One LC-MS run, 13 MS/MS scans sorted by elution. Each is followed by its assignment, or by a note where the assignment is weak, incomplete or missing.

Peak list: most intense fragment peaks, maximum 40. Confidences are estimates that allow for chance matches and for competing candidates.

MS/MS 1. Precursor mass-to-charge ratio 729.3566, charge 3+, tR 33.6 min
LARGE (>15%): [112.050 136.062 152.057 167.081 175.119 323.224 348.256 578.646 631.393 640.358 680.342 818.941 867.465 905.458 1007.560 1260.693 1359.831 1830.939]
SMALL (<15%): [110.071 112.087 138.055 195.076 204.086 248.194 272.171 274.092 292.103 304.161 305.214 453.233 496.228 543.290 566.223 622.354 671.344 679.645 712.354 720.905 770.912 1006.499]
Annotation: 175.119 -> y1, 272.171 -> y2, 543.290 -> y5, 671.344 -> y6, 905.458 -> y8, 453.233 -> y8^2+, 1006.499 -> y9, 110.071 -> imm(H), 112.087 -> imm(R-NH3), 305.214 -> whole tag
Peptide: [TMTpro]-TS[Phospho]PSPPTQTPHQEAAPR - low; else [TMTpro]-TSPS[Phospho]PPTQTPHQEAAPR - very low; else [TMTpro]-T[Phospho]SPSPPTQTPHQEAAPR - very low
Precursor neutral mass: 2185.048 Da

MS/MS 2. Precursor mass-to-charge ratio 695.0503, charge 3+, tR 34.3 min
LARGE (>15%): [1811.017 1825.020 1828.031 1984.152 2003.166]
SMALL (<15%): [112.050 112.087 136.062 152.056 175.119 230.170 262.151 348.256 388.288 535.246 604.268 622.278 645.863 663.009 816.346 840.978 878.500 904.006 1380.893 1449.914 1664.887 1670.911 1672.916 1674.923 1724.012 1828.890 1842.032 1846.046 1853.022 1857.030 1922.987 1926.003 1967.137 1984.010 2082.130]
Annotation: 175.119 -> y1, 262.151 -> y2, 535.246 -> y5, 604.268 -> y6-H3PO4, 816.346 -> y8-H3PO4, 1674.923 -> b7-H2O, 1724.012 -> b8-H3PO4, 1811.017 -> b9-H3PO4, 112.087 -> imm(R-NH3)
Peptide: [TMTpro]-K[TMTpro]K[TMTpro]PDS[Phospho]SGESR - fairly high
Theoretical neutral mass: 2082.1292 Da; Source protein: Eukaryotic translation initiation factor 3 subunit C (Eif3c, B5DFC8); Precursor neutral mass: 2082.129 Da

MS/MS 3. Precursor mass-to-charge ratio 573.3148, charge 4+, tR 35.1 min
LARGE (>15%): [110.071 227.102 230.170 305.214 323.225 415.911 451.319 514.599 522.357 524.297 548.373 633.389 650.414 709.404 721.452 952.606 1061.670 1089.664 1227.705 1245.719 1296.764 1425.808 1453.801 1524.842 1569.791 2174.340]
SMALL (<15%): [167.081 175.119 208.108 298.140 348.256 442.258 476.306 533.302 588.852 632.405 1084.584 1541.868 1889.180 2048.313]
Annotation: 451.319 -> y1, 522.357 -> y2, 650.414 -> y3, 721.452 -> y4, 952.606 -> b3, 1089.664 -> b4, 588.852 -> b5^2+, 1569.791 -> b8, 632.405 -> y3-H2O, 633.389 -> y3-NH3, 1245.719 -> b6-H3PO4, 1061.670 -> a4, 227.102 -> internal PE, 298.140 -> internal PEA, 110.071 -> imm(H), 305.214 -> whole tag
Peptide: [TMTpro]-K[TMTpro]TNHSS[Phospho]PEAQAK[TMTpro] - high
Theoretical neutral mass: 2289.2300 Da; Source protein: non-specific serine/threonine protein kinase (Map4k4, A0A0G2K7W4); Precursor neutral mass: 2289.230 Da

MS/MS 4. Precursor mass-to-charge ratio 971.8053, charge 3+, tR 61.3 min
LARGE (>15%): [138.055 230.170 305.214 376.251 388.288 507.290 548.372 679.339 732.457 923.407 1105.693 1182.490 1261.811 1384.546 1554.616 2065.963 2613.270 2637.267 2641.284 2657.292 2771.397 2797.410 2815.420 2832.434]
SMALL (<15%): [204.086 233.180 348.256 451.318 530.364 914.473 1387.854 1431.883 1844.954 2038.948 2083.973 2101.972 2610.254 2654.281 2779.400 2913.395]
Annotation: 451.318 -> y1, 548.372 -> y2, 732.457 -> y4, 1261.811 -> y6, 376.251 -> b1, 507.290 -> b2, 679.339 -> b4, 923.407 -> b6, 1182.490 -> b9, 1384.546 -> b11, 530.364 -> y2-H2O, 1431.883 -> y8-H3PO4, 1554.616 -> b13-H3PO4, 2083.973 -> b15-H3PO4, 348.256 -> a1, 2913.395 -> prec, 305.214 -> whole tag
Peptide: [TMTpro]-AMGDEDSGDSDTS[Phospho]PK[TMTpro]PSPK[TMTpro] - fairly high
Theoretical neutral mass: 2912.3932 Da; Source protein: Disks large-associated protein 1 (Dlgap1, P97836); Precursor neutral mass: 2912.394 Da

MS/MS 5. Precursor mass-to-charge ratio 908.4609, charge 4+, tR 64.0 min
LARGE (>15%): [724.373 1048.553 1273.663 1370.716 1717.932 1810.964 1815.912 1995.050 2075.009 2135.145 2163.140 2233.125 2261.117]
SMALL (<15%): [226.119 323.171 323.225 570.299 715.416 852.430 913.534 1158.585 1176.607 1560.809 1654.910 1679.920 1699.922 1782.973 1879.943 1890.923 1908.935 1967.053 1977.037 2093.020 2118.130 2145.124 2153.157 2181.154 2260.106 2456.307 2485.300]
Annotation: 570.299 -> y6, 724.373 -> y8, 852.430 -> y9, 1048.553 -> y11, 1176.607 -> y12, 1273.663 -> y13, 1370.716 -> y14, 1908.935 -> b15, 2093.020 -> b17, 2261.117 -> b19, 2260.106 -> y24-NH3, 715.416 -> b4-H3PO4, 1679.920 -> b14-H3PO4, 1810.964 -> b15-H3PO4, 1890.923 -> b15-H2O, 1995.050 -> b17-H3PO4, 2075.009 -> b17-H2O, 2163.140 -> b19-H3PO4, 2485.300 -> b22-H3PO4, 2233.125 -> a19, 1815.912 -> prec^2+, 226.119 -> internal PQ, 323.171 -> internal PPQ
Peptide: [TMTpro]-RANS[Phospho]VQASRPAPASMPSPAPPQPVQPGPPGGSR - low; else [TMTpro]-RANSVQAS[Phospho]RPAPASMPSPAPPQPVQPGPPGGSR - very low; else [TMTpro]-RANSVQASRPAPAS[Phospho]MPSPAPPQPVQPGPPGGSR - very low; else [TMTpro]-RANSVQASRPAPASMPS[Phospho]PAPPQPVQPGPPGGSR - very low
Source protein: Rabphilin-3A (Rph3a, P47709); Precursor neutral mass: 3629.814 Da

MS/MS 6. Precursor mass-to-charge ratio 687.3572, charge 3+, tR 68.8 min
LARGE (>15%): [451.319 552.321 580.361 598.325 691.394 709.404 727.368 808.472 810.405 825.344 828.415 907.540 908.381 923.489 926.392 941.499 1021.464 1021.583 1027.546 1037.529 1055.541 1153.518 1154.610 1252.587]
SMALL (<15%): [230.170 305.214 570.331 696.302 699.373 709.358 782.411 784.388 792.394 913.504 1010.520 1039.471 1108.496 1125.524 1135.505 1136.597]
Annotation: 451.319 -> y1, 580.361 -> y2, 709.404 -> y3, 808.472 -> y4, 907.540 -> y5, 1021.583 -> y6, 696.302 -> b3, 825.344 -> b4, 926.392 -> b5, 1039.471 -> b6, 1153.518 -> b7, 1252.587 -> b8, 691.394 -> y3-H2O, 598.325 -> b3-H3PO4, 727.368 -> b4-H3PO4, 828.415 -> b5-H3PO4, 908.381 -> b5-H2O, 941.499 -> b6-H3PO4, 1021.464 -> b6-H2O, 1055.541 -> b7-H3PO4, 1135.505 -> b7-H2O, 1154.610 -> b8-H3PO4, 1125.524 -> a7, 305.214 -> whole tag
Peptide: [TMTpro]-SS[Phospho]HETLNVVEEK[TMTpro] - fairly high
Theoretical neutral mass: 2059.0484 Da; Source protein: Erythrocyte membrane protein band 4.1-like 2 (Epb41l2, A0A0G2K162); Precursor neutral mass: 2059.050 Da

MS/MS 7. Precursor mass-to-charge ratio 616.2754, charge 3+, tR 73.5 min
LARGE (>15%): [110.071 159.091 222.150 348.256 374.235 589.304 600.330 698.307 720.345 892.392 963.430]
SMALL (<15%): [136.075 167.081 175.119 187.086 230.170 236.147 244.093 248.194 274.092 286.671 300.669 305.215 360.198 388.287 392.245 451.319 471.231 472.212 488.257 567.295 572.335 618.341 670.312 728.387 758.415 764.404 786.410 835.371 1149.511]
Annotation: 175.119 -> y1, 360.198 -> y3, 488.257 -> y4, 589.304 -> y5, 720.345 -> y6, 835.371 -> y7, 892.392 -> y8, 963.430 -> y9, 1149.511 -> y10, 472.212 -> b1, 698.307 -> b3, 471.231 -> y4-NH3, 600.330 -> b3-H3PO4, 786.410 -> b4-H3PO4, 670.312 -> a3, 244.093 -> internal AGD, 159.091 -> imm(W), 305.215 -> whole tag
Peptide: [TMTpro]-S[Phospho]PEWAGDMTQGQR - high
Theoretical neutral mass: 1845.8042 Da; Precursor neutral mass: 1845.804 Da

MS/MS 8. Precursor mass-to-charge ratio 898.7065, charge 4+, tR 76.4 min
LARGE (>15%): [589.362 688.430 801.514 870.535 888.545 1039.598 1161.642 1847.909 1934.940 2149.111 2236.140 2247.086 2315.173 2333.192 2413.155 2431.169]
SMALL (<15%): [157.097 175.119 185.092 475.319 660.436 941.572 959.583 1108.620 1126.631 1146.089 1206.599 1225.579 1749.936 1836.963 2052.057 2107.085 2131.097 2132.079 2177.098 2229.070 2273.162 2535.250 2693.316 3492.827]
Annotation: 175.119 -> y1, 1039.598 -> y9, 1206.599 -> y10, 1847.909 -> y16, 1934.940 -> y17, 2247.086 -> y20, 2431.169 -> y22, 475.319 -> b2, 589.362 -> b3, 688.430 -> b4, 801.514 -> b5, 888.545 -> b6, 959.583 -> b7, 1161.642 -> b9, 1108.620 -> y10-H3PO4, 1749.936 -> y16-H3PO4, 1836.963 -> y17-H3PO4, 2052.057 -> y19-H3PO4, 2149.111 -> y20-H3PO4, 2229.070 -> y20-H2O, 2236.140 -> y21-H3PO4, 2333.192 -> y22-H3PO4, 2413.155 -> y22-H2O, 2693.316 -> y26-H3PO4, 870.535 -> b6-H2O, 941.572 -> b7-H2O, 660.436 -> a4, 157.097 -> internal PS-CO, 185.092 -> internal PS
Peptide: [TMTpro]-GLNVLSASDPSPSQSPSSVRDS[Phospho]PSRVPQTVR - fairly high; else [TMTpro]-GLNVLSASDPSPSQSPS[Phospho]SVRDSPSRVPQTVR - very low; else [TMTpro]-GLNVLSASDPSPSQSPSS[Phospho]VRDSPSRVPQTVR - very low
Theoretical neutral mass: 3590.8015 Da; Source protein: Pleckstrin homology domain containing A5 (Plekha5, E9PTG5); Precursor neutral mass: 3590.797 Da

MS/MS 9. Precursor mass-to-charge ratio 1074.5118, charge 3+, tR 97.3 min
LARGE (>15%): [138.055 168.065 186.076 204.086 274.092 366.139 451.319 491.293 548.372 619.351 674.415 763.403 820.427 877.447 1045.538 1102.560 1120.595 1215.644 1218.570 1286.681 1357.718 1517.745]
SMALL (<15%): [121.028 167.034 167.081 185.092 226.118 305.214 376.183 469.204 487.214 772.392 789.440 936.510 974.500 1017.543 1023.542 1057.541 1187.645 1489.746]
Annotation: 451.319 -> y1, 548.372 -> y2, 772.392 -> y4, 1218.570 -> y8, 491.293 -> b1, 619.351 -> b2, 763.403 -> b4, 820.427 -> b5, 877.447 -> b6, 974.500 -> b7, 1045.538 -> b8, 1102.560 -> b9, 1215.644 -> b10, 1286.681 -> b11, 1357.718 -> b12, 1517.745 -> b13, 674.415 -> y4-H3PO4, 789.440 -> y5-H3PO4, 936.510 -> y6-H3PO4, 1023.542 -> y7-H3PO4, 1120.595 -> y8-H3PO4, 1017.543 -> a8, 1187.645 -> a10, 1489.746 -> a13, 167.081 -> internal PS-H2O, 185.092 -> internal PS, 226.118 -> internal QP, 487.214 -> internal PSSSQ, 305.214 -> whole tag
Peptide: [TMTpro]-WQGSGGPAGLAAC[Carbamidomethyl]PSSSQPSFDGS[Phospho]PK[TMTpro] - high
Theoretical neutral mass: 3220.5146 Da; Source protein: Inka box actin regulator 2 (Inka2, A0A8I6APB9); Precursor neutral mass: 3220.514 Da

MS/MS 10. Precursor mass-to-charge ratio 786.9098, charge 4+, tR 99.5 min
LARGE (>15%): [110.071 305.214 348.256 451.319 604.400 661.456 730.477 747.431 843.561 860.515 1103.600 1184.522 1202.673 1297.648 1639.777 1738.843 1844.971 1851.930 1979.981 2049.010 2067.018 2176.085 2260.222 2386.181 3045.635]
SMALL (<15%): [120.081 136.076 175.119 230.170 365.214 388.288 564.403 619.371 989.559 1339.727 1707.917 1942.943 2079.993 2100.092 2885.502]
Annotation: 451.319 -> y1, 564.403 -> y2, 661.456 -> y3, 1942.943 -> y13, 619.371 -> b3, 747.431 -> b4, 860.515 -> b5, 989.559 -> b6, 1103.600 -> b7, 1202.673 -> b8, 1339.727 -> b9, 1639.777 -> b11, 1738.843 -> b12, 1851.930 -> b13, 1979.981 -> b14, 2067.018 -> b15, 730.477 -> y4-H3PO4, 843.561 -> y5-H3PO4, 1707.917 -> y12-H3PO4, 1844.971 -> y13-H3PO4, 2049.010 -> b15-H2O, 2386.181 -> b18-H3PO4, 110.071 -> imm(H), 136.076 -> imm(Y), 305.214 -> whole tag
Peptide: [TMTpro]-NLSQIENVHGY[Phospho]VLQSHIS[Phospho]PLK[TMTpro] - fairly high; else [TMTpro]-NLSQIENVHGYVLQS[Phospho]HIS[Phospho]PLK[TMTpro] - very low
Theoretical neutral mass: 3143.6067 Da; Source protein: Disks large homolog 2 (Dlg2, Q63622); Precursor neutral mass: 3143.610 Da

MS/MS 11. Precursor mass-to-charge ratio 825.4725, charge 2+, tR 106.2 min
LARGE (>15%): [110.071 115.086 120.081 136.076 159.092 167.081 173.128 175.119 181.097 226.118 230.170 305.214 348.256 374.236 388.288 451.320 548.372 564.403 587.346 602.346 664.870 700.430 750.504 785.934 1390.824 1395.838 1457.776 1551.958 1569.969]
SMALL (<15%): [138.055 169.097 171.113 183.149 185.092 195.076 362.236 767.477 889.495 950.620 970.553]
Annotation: 451.320 -> y1, 564.403 -> y2, 750.504 -> y4, 950.620 -> y6, 602.346 -> b3-H3PO4, 889.495 -> b6-H3PO4, 305.214 -> whole tag
Peptide: [TMTpro]-S[Phospho]IDSLSVLK[TMTpro] - fairly high
Theoretical neutral mass: 1648.9298 Da; Source protein: Spermatogenesis associated 13 (Spata13, A0A8I6ACW7); Precursor neutral mass: 1648.930 Da

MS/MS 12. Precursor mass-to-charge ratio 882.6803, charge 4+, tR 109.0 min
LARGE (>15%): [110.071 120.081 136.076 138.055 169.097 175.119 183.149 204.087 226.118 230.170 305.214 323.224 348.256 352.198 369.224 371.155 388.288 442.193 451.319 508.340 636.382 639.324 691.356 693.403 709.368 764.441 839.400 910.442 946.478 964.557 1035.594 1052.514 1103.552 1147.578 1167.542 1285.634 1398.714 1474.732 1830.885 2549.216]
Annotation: 175.119 -> y1, 369.224 -> y3, 636.382 -> y6, 693.403 -> y7, 764.441 -> y8, 964.557 -> y10, 1035.594 -> y11, 709.368 -> b4, 352.198 -> y3-NH3, 691.356 -> b4-H2O, 946.478 -> b7-H3PO4, 1285.634 -> b10-H3PO4, 1398.714 -> b11-H3PO4, 169.097 -> internal PA, 226.118 -> internal PQ, 120.081 -> imm(F), 136.076 -> imm(Y), 305.214 -> whole tag
Peptide: [TMTpro]-ETSSPAS[Phospho]PQNLQSDTPAFSYASLAGPAVPPR - fairly high
Theoretical neutral mass: 3526.6942 Da; Precursor neutral mass: 3526.692 Da

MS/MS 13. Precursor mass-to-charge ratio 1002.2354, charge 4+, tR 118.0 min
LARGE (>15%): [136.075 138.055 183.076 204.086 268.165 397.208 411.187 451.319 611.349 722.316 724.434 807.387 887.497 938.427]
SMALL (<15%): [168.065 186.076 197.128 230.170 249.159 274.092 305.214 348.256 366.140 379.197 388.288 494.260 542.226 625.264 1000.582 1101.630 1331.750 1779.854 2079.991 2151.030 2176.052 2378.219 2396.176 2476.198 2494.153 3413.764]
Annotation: 451.319 -> y1, 611.349 -> y2, 724.434 -> y3, 887.497 -> y4, 1000.582 -> y5, 1101.630 -> y6, 3413.764 -> y25-H3PO4, 183.076 -> b2-H2O, 397.208 -> b4-H3PO4, 494.260 -> b5-H3PO4, 807.387 -> b8-H3PO4, 938.427 -> b9-H3PO4, 2176.052 -> b17-H3PO4, 2476.198 -> b20-H3PO4, 366.140 -> internal ALT[Phospho], 411.187 -> internal PPTD, 542.226 -> internal PPTDM, 136.075 -> imm(Y), 305.214 -> whole tag
Peptide: [Acetyl]-SALT[Phospho]PPTDMPT[Phospho]PTTDK[TMTpro]ITQAAMETIYLC[Carbamidomethyl]K[TMTpro] - very low; else [Acetyl]-S[Phospho]ALTPPTDMPT[Phospho]PTTDK[TMTpro]ITQAAMETIYLC[Carbamidomethyl]K[TMTpro] - very low; else [Acetyl]-SALT[Phospho]PPTDMPTPT[Phospho]TDK[TMTpro]ITQAAMETIYLC[Carbamidomethyl]K[TMTpro] - very low; else [Acetyl]-SALT[Phospho]PPTDMPTPTT[Phospho]DK[TMTpro]ITQAAMETIYLC[Carbamidomethyl]K[TMTpro] - very low
Precursor neutral mass: 4004.912 Da

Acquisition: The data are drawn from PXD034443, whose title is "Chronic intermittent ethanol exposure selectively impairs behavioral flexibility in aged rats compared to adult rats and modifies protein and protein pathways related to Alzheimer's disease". Material from Rattus norvegicus was analysed. Proteins were digested with trypsin. Which instrument? Q Exactive HF.